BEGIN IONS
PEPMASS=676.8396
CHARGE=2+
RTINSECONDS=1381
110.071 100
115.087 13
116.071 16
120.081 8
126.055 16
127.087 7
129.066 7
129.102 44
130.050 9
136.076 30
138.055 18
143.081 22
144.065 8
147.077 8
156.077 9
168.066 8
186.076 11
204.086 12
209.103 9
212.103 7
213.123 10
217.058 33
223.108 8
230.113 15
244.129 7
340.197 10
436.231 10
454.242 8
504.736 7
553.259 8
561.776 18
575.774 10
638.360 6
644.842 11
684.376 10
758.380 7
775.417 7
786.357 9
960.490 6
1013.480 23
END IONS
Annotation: y3 = 340.197, y4 = 454.242, y6 = 638.360, y7 = 775.417, y9 = 960.490, b2 = 143.081, b3 = 230.113, b8 = 786.357, b10 = 1013.480, b11^2 = 575.774, y4-H2O = 436.231, b3-H2O = 212.103, a2 = 115.087, AH internal = 209.103, imm(H) = 110.071, imm(Y) = 136.076
Rank 1: AASYNAHAINHAI
Estimated probability: 99%
Modifications: none; Formula: C59H89N19O18; Theoretical neutral mass: 1351.6633 Da; Mass error: +1.0 ppm; Bond coverage: 9 of 12; Stretches of unproven order: N5-A6, A12-I13

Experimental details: The sample was taken from Hermetia illucens. Conditions of this sample: material: whole larvae; time: fifth-instar larvae, 24 h after challenge; treatment: untreated control; extract: 8 M urea lysate, ultrafiltration filtrate (peptides). Measurement was carried out with no protease digestion. The mass spectrometer used was Q Exactive HF-X, with HCD as the fragmentation method.